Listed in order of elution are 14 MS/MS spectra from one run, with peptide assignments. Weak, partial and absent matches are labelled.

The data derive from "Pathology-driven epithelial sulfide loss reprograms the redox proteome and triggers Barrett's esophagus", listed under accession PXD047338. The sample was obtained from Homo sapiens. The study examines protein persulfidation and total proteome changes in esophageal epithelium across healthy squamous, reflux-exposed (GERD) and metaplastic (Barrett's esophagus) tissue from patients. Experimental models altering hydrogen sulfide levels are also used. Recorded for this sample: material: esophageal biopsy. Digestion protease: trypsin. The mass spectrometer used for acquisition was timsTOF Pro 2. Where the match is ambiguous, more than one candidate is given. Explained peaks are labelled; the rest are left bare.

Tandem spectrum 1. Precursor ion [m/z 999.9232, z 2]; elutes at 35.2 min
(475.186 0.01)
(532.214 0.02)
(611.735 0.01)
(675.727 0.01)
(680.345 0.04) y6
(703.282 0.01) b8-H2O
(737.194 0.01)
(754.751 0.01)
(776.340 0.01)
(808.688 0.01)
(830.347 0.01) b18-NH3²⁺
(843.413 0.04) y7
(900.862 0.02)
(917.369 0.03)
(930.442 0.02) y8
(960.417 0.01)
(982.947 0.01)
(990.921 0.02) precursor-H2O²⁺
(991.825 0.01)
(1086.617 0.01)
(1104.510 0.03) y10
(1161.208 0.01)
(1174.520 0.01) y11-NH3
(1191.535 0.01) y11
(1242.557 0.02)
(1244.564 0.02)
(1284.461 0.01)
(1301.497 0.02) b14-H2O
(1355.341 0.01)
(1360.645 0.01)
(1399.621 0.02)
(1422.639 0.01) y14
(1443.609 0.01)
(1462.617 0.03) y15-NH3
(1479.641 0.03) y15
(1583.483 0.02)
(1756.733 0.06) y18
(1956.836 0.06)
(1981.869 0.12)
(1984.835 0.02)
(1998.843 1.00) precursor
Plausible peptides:
* NQGGYGGSSSSSSYGSGRR(+0.98)F [0.20]
* NQGGYGGSSSSSSYGSGR(+0.98)RF [0.20]

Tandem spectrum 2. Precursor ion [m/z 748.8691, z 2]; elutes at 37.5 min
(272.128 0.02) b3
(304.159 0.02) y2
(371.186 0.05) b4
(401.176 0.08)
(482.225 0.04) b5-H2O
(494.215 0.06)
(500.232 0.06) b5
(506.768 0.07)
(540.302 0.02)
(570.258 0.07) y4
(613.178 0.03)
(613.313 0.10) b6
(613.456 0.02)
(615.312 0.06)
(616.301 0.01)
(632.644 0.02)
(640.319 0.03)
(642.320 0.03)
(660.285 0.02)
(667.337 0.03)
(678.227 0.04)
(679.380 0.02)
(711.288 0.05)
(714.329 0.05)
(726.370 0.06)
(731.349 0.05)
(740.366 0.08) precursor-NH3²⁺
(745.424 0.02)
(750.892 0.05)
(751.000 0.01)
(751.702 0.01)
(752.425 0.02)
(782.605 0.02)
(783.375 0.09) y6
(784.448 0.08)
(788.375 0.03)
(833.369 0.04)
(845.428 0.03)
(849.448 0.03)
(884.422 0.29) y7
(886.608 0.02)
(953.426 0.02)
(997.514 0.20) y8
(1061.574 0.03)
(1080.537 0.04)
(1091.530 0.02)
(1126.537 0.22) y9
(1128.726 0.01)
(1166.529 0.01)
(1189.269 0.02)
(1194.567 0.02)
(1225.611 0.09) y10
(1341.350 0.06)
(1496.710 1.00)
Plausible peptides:
* DGVVEITGK(+27.99)HEER [0.90]
Formula: C62H101N19O24; Mass error: -2.0 ppm; Matched intensity: 36%; Protein match: Heat shock protein beta-1 (HSPB1, P04792); Stretches of unproven order: D1-V3, G8-K9, H10-E11, E12-R13

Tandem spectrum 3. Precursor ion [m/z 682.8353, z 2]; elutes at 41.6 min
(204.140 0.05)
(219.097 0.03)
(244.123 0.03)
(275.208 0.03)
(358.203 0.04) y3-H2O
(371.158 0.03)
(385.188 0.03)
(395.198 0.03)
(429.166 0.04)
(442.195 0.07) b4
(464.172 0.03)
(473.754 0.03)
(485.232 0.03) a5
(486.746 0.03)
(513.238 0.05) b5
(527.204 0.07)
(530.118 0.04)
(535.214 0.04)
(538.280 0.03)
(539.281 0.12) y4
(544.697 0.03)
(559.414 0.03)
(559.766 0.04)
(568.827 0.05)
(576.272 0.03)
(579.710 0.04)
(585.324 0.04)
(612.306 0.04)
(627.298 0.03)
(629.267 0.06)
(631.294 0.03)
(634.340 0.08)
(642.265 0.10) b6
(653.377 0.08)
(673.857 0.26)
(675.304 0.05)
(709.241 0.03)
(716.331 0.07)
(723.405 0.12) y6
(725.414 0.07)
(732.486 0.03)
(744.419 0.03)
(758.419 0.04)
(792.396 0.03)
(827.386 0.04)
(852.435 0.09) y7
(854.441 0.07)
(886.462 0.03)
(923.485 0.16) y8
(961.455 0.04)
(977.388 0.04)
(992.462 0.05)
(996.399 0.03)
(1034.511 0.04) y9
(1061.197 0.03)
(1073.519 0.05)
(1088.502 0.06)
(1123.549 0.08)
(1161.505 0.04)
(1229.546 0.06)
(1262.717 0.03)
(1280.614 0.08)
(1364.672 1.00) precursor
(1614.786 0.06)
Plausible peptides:
* SKDE(-18.01)AEALYQTK [0.30]
* SKD(-18.01)EAEALYQTK [0.05]

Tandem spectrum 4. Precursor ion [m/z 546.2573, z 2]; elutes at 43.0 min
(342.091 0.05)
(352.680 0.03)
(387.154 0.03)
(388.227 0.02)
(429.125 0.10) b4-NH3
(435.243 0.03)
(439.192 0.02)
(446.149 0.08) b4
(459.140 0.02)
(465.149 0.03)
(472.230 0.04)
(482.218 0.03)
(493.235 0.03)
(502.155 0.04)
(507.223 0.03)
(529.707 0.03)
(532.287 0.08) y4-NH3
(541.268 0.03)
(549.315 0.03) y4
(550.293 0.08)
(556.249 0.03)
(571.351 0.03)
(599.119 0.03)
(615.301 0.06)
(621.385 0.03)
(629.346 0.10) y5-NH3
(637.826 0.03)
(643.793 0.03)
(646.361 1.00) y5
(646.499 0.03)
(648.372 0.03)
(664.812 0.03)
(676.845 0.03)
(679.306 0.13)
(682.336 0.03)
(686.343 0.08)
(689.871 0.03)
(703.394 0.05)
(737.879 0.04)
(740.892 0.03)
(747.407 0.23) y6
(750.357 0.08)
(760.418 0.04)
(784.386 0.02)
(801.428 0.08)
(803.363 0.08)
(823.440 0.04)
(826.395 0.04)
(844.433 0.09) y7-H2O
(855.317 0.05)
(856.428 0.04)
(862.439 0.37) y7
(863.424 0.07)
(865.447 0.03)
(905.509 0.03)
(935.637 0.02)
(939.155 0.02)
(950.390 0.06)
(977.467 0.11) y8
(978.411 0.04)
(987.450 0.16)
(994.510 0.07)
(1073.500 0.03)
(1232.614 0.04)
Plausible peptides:
* NDDTPW(+3.99)IAR [0.85]
Formula: C46H70N14O17; Mass error: -3.9 ppm; Matched intensity: 48%; Protein match: Guanylate-binding protein 6 (GBP6, Q6ZN66); Stretches of unproven order: W6-R9

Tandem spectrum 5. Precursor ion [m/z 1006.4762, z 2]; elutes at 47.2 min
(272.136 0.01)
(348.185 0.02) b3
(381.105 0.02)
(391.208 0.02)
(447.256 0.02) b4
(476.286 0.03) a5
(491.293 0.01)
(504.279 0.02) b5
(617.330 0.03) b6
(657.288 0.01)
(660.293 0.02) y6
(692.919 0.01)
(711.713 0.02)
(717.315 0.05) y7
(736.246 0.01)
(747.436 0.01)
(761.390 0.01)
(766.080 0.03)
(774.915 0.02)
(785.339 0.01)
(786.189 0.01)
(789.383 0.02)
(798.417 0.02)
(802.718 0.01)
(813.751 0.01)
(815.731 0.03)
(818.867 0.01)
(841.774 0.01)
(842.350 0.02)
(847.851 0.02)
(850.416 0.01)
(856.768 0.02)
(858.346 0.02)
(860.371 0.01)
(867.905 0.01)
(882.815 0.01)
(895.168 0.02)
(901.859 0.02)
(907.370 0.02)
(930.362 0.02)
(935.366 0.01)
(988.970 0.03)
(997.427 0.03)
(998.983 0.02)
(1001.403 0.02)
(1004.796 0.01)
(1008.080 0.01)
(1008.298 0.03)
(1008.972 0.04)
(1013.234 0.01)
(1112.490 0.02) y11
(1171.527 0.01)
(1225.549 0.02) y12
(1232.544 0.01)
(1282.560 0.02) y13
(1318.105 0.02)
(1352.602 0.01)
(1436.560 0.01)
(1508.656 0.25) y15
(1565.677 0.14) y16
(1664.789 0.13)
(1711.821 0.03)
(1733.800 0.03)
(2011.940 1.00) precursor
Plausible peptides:
* SFIVGP(+15.99)P(+15.99)GP(+15.99)P(+15.99)GPQGP(+15.99)P(+15.99)GDSR [0.30]

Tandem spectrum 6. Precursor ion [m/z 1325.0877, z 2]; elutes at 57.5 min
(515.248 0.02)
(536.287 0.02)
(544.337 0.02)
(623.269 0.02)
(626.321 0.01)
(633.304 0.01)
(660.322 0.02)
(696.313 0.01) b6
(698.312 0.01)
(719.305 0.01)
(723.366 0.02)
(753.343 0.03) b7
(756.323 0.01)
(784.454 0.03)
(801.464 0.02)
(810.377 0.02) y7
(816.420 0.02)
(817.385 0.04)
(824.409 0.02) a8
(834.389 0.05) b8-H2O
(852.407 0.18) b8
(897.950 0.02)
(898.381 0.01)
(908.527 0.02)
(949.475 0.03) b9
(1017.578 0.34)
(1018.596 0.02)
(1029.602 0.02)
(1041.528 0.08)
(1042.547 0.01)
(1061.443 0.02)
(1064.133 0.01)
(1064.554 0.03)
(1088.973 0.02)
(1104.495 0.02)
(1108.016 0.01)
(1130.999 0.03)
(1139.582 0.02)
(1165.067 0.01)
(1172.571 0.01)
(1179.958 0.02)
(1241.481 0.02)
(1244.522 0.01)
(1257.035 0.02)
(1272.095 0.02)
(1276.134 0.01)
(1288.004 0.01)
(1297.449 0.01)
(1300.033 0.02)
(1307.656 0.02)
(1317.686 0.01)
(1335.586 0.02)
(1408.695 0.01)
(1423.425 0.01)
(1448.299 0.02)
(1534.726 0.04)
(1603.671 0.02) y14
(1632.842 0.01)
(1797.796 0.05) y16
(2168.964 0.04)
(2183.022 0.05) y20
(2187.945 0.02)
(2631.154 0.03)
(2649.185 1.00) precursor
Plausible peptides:
* TTTYTQGVPPSQ(+0.98)GDLEYQM(+15.99)STTAR [0.55]

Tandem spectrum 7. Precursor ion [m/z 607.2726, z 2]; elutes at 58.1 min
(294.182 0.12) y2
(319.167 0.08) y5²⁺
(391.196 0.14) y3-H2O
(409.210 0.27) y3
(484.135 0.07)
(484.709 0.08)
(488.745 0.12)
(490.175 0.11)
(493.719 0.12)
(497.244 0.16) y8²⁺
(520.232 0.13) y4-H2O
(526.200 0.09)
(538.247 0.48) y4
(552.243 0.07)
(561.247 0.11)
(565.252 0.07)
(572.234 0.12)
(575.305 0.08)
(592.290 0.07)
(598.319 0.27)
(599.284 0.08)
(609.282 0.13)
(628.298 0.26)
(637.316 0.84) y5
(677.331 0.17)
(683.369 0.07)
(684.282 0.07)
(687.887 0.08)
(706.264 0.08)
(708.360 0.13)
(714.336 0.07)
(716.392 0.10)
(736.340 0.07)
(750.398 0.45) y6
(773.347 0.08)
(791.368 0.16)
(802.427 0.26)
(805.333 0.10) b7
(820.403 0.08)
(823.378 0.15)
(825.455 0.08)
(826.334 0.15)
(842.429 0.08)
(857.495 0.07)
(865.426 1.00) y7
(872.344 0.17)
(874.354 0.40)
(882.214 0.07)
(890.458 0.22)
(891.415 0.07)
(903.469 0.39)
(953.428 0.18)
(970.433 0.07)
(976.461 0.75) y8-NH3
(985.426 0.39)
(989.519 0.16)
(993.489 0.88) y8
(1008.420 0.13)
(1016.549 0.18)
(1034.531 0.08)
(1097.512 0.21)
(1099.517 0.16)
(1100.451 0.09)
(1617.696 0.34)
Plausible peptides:
* GM(+31.99)QDLVEDFK [0.85]
Formula: C51H80N12O20S; Mass error: -2.1 ppm; Matched intensity: 43%; Protein match: Keratin, type II cytoskeletal 6A (KRT6A, P02538); Stretches of unproven order: G1-M2, F9-K10

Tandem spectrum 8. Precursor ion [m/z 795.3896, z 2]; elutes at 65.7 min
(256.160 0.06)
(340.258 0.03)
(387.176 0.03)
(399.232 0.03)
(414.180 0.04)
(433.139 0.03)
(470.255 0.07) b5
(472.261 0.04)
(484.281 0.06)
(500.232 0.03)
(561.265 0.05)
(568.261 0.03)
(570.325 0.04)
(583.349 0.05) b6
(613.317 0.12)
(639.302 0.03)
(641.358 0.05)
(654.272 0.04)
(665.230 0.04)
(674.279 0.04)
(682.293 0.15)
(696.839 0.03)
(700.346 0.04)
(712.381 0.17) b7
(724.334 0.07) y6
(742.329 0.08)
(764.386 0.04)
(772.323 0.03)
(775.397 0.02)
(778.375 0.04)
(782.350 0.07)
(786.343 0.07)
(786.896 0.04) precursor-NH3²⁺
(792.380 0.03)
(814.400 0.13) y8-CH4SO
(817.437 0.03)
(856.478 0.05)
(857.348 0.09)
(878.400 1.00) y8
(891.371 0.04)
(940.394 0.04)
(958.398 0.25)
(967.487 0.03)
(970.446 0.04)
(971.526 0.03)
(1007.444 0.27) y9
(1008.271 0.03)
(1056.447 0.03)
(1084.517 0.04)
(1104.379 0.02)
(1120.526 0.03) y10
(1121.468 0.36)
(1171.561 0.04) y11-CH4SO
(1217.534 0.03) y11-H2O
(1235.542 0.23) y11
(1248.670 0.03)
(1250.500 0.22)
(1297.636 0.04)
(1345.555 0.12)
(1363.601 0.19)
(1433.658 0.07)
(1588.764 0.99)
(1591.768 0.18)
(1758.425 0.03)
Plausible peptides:
* AALVDLEPGTM(+15.99)DSVR [0.35]

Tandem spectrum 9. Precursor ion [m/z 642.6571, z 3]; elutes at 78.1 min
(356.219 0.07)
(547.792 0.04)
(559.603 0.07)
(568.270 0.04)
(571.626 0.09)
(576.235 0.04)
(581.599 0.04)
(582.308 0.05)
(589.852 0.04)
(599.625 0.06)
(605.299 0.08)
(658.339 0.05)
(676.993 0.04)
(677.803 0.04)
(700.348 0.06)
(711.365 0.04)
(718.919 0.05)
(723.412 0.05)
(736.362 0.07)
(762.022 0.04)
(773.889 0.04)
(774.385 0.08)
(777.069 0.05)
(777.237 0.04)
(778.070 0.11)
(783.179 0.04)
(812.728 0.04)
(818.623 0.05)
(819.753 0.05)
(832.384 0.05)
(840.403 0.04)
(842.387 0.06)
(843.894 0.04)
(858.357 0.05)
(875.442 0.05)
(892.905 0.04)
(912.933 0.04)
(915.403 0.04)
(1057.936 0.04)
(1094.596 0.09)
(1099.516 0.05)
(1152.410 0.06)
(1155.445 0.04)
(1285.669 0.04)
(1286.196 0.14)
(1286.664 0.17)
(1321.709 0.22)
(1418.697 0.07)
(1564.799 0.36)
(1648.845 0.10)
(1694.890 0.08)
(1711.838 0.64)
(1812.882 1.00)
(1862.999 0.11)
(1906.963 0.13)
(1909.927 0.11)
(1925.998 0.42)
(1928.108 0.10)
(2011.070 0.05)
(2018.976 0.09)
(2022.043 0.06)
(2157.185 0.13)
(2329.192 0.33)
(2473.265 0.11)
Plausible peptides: no peptide assigned

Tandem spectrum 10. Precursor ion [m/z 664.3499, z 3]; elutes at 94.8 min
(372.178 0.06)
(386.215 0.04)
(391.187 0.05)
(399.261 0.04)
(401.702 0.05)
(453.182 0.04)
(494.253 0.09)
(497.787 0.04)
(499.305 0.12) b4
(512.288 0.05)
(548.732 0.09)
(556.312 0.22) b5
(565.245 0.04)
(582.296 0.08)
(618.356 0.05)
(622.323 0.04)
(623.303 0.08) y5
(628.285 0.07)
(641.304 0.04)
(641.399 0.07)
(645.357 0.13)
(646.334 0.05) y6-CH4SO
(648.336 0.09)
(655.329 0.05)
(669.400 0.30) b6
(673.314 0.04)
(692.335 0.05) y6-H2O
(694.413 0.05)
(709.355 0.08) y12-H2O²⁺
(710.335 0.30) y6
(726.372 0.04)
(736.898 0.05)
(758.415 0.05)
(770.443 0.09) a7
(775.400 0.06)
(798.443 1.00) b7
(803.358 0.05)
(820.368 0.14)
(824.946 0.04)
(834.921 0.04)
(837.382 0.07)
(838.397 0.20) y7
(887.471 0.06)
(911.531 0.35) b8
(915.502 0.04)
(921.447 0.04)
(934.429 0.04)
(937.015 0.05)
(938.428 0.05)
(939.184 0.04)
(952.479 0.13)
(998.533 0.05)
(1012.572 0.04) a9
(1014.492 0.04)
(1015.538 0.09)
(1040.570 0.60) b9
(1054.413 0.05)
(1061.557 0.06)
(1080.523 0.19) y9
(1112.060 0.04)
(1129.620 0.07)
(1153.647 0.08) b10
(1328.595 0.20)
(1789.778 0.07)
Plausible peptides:
* RTLQGLEIELQSQ(+0.98)LSM(+15.99)K [0.45]
* RTIQGLEIELQSQ(+0.98)LSM(+15.99)K [0.45]
* RTLQGLEIELQ(+0.98)SQLSM(+15.99)K [0.05]

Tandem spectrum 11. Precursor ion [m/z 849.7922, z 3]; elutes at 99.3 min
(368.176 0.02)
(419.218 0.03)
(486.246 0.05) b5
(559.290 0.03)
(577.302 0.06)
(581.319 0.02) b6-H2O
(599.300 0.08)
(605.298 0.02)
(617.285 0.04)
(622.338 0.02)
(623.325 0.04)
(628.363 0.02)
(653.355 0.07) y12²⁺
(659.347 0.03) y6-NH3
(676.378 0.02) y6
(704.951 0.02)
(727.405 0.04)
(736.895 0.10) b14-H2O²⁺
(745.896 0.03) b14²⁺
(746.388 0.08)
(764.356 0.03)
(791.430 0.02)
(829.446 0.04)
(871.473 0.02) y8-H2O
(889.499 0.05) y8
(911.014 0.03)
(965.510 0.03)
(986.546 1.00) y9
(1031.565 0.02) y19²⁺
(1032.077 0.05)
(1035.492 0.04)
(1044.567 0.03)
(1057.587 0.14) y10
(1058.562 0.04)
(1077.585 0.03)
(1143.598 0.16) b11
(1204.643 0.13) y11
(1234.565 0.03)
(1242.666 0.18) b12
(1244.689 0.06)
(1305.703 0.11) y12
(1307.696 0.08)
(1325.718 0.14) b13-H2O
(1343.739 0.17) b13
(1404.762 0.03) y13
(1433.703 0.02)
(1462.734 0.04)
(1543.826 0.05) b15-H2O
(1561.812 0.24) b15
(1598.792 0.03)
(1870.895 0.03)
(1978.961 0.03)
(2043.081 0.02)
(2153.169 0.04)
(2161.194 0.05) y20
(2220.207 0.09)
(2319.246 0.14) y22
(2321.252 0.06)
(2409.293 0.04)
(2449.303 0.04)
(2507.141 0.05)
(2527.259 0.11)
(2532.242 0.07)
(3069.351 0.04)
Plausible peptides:
* VETGVLKPGM(+31.99)VVTFAPVNVTTEVK [0.35]

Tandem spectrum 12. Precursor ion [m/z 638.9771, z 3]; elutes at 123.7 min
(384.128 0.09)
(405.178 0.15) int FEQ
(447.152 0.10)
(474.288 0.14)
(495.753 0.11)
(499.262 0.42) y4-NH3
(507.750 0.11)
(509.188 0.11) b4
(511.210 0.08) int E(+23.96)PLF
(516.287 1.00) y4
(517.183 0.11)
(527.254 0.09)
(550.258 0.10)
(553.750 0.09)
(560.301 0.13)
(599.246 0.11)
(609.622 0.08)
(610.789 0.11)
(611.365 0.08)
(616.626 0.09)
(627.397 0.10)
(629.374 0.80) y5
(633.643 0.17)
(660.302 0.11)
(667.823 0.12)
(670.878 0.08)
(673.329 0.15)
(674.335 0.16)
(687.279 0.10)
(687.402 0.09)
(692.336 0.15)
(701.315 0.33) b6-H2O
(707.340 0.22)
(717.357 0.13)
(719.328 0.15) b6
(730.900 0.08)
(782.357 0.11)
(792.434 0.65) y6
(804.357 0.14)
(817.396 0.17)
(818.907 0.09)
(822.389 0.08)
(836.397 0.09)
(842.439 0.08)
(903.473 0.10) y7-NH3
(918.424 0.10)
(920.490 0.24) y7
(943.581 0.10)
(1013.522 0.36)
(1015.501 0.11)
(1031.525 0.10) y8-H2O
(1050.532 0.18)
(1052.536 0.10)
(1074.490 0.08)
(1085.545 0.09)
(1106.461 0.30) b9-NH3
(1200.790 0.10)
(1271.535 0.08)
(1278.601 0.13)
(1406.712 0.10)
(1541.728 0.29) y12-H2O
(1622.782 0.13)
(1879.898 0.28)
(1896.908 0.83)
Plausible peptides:
* QNLEPLFEQYINNLR, carrying an aluminium ion in place of three protons (+23.958 Da) at an undetermined site [0.40]

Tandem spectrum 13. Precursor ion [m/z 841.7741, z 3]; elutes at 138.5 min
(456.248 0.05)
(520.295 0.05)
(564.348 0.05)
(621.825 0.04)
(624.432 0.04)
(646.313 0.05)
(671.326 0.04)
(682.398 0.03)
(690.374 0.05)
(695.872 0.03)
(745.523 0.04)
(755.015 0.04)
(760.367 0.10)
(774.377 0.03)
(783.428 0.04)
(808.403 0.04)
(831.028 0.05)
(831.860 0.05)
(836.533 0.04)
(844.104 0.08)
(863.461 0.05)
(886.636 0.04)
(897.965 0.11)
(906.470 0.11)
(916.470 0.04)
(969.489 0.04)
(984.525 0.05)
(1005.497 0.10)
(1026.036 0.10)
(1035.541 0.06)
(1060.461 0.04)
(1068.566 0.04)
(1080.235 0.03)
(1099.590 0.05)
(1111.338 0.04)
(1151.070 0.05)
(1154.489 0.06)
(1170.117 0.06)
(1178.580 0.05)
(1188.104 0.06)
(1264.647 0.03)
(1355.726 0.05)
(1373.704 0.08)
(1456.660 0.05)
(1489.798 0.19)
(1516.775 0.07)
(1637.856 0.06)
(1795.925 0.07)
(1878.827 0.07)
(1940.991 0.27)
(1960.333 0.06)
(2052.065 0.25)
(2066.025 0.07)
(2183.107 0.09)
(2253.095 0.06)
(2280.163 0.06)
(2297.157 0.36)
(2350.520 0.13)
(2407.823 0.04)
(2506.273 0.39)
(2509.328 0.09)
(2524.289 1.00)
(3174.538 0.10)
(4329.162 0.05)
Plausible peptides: unidentified

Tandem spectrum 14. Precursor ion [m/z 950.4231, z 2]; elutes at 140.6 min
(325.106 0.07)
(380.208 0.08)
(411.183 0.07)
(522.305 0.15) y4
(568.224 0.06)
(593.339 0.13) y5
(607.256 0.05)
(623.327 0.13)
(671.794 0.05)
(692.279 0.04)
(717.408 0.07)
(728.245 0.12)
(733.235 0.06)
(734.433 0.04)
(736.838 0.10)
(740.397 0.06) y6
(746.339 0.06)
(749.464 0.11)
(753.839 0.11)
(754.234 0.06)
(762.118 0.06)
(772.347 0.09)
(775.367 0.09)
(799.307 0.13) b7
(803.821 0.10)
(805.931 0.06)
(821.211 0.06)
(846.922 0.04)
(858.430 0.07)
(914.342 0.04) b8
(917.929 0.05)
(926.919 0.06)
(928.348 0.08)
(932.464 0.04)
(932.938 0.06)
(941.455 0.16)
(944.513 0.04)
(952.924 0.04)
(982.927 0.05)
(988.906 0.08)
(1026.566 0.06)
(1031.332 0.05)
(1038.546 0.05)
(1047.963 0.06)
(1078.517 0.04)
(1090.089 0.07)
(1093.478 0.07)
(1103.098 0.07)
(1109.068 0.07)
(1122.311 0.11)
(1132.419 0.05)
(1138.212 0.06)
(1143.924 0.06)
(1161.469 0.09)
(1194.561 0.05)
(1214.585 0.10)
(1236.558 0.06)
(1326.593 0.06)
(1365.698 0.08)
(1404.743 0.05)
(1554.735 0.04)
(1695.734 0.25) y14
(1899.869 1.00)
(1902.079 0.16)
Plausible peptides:
* FGVEQDVDM(+15.99)VFASFIR + an aluminium ion in place of three protons (+23.958 Da) (site open) [0.40]